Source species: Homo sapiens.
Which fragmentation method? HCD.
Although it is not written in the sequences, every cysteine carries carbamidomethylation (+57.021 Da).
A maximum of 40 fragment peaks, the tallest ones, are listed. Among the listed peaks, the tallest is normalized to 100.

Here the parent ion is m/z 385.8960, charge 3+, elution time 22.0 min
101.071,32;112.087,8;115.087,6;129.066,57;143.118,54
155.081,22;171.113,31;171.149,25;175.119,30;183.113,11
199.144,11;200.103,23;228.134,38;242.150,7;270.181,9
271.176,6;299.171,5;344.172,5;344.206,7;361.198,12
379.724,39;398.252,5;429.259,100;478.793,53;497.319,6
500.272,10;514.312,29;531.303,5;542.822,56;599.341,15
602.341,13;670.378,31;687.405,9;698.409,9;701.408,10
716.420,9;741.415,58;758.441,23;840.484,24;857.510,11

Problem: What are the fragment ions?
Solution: 175.12 [y1 +R], 361.20 [y2 +W], 687.41 [y5 +AVR], 344.21 [y5²⁺], 758.44 [y6 +A], 379.72 [y6²⁺], 857.51 [y7 +V], 429.26 [y7²⁺], 478.79 [y8²⁺ +V], 514.31 [y9²⁺ +A], 542.82 [y10²⁺ +G], 129.07 [b2 +AG], 200.10 [b3 +A], 299.17 [b4 +V], 344.17 [y2-NH3], 500.27 [y3-NH3], 599.34 [y4-NH3], 670.38 [y5-NH3], 741.42 [y6-NH3], 840.48 [y7-NH3], 101.07 [a2], 271.18 [a4], 143.12 [int. AV-CO], 171.11 [int. AV], 171.15 [int. VV-CO], 199.14 [int. VV], 228.13 [int. GAV], 242.15 [int. VAA], 270.18 [int. AVV], 398.25 [int. AAVR], 112.09 [imm(R-NH3)]

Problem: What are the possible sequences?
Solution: AGAVVAAVRWR
Certainty: 99%
Runners-up: none found

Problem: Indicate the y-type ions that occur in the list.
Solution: y1, y2, y5, y6, y7, y8, y9 and y10.

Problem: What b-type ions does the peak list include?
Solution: b2, b3 and b4.

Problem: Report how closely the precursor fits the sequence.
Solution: The error is -0.9 ppm relative to the theoretical m/z of 385.8964.

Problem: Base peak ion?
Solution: Ion: y7²⁺. m/z: 429.259. Corresponds to the last 7 residues (VAAVRWR), charge 2+.